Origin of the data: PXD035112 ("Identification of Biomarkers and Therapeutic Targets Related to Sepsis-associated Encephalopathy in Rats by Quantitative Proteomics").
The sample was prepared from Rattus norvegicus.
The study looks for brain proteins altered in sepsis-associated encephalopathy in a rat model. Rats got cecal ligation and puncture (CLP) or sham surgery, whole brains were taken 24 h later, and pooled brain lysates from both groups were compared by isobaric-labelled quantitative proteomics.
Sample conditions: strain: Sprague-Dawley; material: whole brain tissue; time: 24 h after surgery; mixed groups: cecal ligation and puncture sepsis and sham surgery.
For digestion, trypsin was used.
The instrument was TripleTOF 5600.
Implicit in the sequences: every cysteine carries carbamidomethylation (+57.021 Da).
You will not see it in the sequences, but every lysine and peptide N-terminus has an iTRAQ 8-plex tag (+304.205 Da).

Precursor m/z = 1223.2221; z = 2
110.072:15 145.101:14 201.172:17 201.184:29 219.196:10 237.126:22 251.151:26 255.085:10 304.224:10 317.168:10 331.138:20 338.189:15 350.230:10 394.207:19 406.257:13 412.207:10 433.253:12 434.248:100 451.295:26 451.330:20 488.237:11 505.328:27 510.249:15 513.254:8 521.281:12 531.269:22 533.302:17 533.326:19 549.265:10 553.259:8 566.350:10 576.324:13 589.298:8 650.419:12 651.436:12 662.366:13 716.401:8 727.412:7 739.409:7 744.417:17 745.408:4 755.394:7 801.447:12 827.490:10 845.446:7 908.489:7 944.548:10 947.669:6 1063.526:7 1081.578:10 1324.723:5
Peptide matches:
1) EVPNTVHLMQLDITVK (90%)
Monoisotopic mass: 2444.3922 Da | Error: +15.3 ppm | Bonds covered: 6 of 15 | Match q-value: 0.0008 | Source protein: NADH dehydrogenase [ubiquinone] 1 alpha subcomplex subunit 6 (Ndufa6, D4A3V2) | Residues: 44-59
What each peak is: 110.072 -> immonium H; 406.257 -> a1; 434.248 -> b1; 505.328 -> a2; 510.249 -> int(HLMQ); 533.326 -> b2; 651.436 -> y3; 662.366 -> int(PNTVHL); 744.417 -> b4; 944.548 -> b6; 1081.578 -> b7